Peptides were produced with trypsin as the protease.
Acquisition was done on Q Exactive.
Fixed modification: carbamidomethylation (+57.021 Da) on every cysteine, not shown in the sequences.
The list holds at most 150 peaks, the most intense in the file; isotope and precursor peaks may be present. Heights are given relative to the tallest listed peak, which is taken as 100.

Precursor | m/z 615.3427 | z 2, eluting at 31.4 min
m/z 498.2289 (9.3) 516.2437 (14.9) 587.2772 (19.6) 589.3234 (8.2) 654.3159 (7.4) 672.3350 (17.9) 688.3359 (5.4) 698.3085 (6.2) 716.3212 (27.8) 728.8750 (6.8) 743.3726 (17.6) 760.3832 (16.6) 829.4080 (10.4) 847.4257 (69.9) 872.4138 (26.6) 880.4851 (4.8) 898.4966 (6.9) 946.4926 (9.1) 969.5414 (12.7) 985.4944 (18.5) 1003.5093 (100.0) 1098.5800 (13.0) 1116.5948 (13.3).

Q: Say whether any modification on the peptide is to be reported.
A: No, nothing to report.

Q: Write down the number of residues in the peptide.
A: 12 amino acid residues.

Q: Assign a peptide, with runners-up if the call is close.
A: LLGVSGNKEAEL
Confidence: 0.99

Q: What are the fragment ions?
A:
y5 589.3234
y7-NH3 743.3726
y7 760.3832
y8-H2O 829.4080
y8 847.4257
b9-H2O 880.4851
b9 898.4966
y9 946.4926
b10 969.5414
y10-H2O 985.4944
y10 1003.5093
b11 1098.5800
y11 1116.5948

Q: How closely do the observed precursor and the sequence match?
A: Theoretical m/z 615.3404; mass error +3.7 ppm.

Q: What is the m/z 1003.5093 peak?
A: m/z 1003.5093 is assigned as y10, that is, the last 10 residues (GVSGNKEAEL), charge 1+.